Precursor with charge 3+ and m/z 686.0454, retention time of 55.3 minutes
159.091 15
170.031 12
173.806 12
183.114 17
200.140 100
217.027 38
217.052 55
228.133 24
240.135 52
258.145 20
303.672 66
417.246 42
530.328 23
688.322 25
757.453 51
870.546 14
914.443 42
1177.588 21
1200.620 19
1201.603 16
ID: EKVNEGSKQWINIIAAQK, probability 0.90
Modified residues: none
Monoisotopic mass: 2055.1113 Da
Share of listed intensity explained: 33%
Residues whose order the peaks leave open: E1-K2, V3-W10, N12-I13, A15-K18
Identified fragments:
159.091: imm. W
240.135: b2-H2O
258.145: b2
417.246: y4
530.328: y5
757.453: y7
870.546: y8

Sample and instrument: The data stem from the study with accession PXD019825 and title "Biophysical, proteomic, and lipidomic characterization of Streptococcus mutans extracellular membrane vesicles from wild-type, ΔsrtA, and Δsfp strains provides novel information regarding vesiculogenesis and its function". Sample species: Streptococcus mutans serotype C. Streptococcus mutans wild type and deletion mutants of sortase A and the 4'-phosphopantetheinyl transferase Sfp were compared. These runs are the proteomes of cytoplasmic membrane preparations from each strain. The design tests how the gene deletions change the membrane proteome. The peptides come from proteins digested with trypsin. The peptides were measured on Q Exactive HF.